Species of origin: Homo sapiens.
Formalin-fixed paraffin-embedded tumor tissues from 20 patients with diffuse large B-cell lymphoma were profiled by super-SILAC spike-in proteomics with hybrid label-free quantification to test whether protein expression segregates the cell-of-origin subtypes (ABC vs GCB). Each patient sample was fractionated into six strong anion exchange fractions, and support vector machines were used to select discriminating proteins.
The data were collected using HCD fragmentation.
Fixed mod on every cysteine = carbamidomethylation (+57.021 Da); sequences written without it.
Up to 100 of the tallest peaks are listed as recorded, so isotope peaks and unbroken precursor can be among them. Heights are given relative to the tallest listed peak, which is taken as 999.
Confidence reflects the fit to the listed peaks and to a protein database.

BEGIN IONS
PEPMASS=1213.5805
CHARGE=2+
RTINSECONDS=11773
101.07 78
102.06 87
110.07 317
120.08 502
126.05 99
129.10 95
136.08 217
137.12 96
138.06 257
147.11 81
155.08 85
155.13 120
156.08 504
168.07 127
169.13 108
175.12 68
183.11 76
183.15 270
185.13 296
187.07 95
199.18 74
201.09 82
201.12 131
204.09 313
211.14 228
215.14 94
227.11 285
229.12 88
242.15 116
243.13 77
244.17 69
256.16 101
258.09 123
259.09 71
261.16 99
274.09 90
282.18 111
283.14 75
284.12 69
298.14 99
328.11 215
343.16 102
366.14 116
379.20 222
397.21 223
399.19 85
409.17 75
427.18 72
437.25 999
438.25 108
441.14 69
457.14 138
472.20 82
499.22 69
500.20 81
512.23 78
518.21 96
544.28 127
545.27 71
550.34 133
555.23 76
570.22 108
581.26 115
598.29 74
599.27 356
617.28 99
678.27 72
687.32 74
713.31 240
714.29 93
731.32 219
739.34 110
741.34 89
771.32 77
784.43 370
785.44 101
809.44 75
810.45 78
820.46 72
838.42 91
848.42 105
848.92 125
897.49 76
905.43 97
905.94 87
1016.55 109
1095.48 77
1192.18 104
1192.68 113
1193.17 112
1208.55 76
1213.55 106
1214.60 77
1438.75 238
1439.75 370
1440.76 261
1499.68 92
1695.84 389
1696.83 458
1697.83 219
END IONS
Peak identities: 156.08: y(1)+ | 227.11: y(2)+ | 437.25: y(4)+ | 550.34: y(5)+ | 784.43: y(7)+ | 1438.75: y(13)+ | 1695.84: y(15)+ | 848.42: y(15)++ | 905.43: y(16)++ | 518.21: b(5)+ | 617.28: b(6)+ | 731.32: b(7)+ | 155.08: b(2)-H2O+ | 284.12: b(3)-H2O+ | 500.20: b(5)-H2O+ | 599.27: b(6)-H2O+ | 713.31: b(7)-H2O+ | 714.29: b(7)-NH3+ | 282.18: PLA internal | 328.11: PDD internal | 102.06: immonium E | 110.07: immonium H | 120.08: immonium F | 438.25: y(4)+ iso1 | 785.44: y(7)+ iso1 | 848.92: y(15)++ iso1 | 905.94: y(16)++ iso1 | 1439.75: y(13)+ iso1 | 1440.76: y(13)+ iso2
What it could be:
1. ATEN[+0.9840]TVNPCPDDTLISFLPLAH: fairly high
Modified residues: deamidation on N4
Mass error: -0.3 ppm
Share of listed intensity explained: 45%
Bond coverage: 9 of 21